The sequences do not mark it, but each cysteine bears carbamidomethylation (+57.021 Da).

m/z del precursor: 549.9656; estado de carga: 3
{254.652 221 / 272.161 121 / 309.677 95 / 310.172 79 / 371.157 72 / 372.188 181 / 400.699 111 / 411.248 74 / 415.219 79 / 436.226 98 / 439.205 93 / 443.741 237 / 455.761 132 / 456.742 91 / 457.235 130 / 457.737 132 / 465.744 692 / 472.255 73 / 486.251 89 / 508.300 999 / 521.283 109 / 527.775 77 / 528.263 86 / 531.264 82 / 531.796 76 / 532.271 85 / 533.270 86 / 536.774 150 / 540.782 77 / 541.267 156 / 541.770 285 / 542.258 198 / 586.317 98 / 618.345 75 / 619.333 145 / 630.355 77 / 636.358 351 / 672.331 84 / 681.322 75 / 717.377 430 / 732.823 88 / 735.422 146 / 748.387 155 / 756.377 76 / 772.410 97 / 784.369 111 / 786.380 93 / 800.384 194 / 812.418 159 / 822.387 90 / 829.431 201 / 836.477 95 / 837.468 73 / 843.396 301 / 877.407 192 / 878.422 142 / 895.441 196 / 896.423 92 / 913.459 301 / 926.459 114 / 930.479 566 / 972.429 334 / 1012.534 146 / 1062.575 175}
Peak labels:
411.248: y3
508.300: y4
254.652: y4^2
636.358: y5
735.422: y6
836.477: y7
1062.575: y9
531.796: y9^2
717.377: y13^2
272.161: b3
586.317: b6
812.418: b8
913.459: b9
457.235: b9^2
1012.534: b10
619.333: b12^2
310.172: y5-NH3^2
895.441: b9-H2O
896.423: b9-NH3
372.188: GAKD internal
457.737: b9^2 iso1
Peptide matches:
- TLGAKDPETVQPHVR, probability 0.99
Modifications: none; Molecular formula: C71H118N22O23; Calculated mass: 1646.8740 Da; Intensity explained: 40%; Protein's organism: Myxococcus xanthus

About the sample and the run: Sample source (organism): Myxococcus xanthus DK 1622. Experimental condition: strain: DK1622 background; material: cells. enzyme=trypsin. Acquisition: HCD on Orbitrap Exploris 480.